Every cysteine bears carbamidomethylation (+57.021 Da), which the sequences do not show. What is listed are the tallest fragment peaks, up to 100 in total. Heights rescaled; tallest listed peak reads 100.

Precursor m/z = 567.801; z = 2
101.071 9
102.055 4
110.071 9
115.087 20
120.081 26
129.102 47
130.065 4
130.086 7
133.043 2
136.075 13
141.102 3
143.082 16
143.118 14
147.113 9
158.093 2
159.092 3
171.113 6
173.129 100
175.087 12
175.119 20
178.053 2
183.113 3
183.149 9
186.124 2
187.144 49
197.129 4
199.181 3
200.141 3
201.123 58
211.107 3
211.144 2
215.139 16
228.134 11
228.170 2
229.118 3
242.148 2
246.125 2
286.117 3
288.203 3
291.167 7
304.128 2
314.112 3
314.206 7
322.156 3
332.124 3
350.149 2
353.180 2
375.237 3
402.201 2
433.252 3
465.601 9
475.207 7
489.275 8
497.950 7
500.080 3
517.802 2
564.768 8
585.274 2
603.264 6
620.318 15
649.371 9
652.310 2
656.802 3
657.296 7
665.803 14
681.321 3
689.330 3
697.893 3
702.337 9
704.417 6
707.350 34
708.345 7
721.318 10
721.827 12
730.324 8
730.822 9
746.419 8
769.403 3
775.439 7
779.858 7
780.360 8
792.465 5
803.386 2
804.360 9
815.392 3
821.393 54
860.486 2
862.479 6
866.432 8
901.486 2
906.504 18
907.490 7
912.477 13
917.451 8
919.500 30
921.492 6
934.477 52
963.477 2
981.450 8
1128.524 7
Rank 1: SILNSMNSLR (prob. 99%)
Elemental formula: C46H83N15O16S
Monoisotopic mass: 1133.5863 Da
Bonds covered: 8 of 9
Organism: Homo sapiens
Precursor neutral mass: 1133.587 Da
Order not fixed by the main ion series: S1-I2
Ions assigned: 173.13 a2, 201.12 b2, 821.39 y7, 934.48 y8, 707.35 y6, 175.12 y1, 620.32 y5, 804.36 y7-NH3, 917.45 y8-NH3, 489.28 y4, 314.21 b3, 183.11 b2-H2O, 375.24 y3, 288.20 y2, 158.09 y1-NH3, 803.39 y7-H2O

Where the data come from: Biological source: Homo sapiens. Recorded for this sample: strain: HEK293T; medium: DMEM with 10% fetal calf serum and 2 mM glutamine; method: Q Exactive, HCD, label-free. The peptides come from proteins digested with trypsin. MS/MS fragmentation: HCD.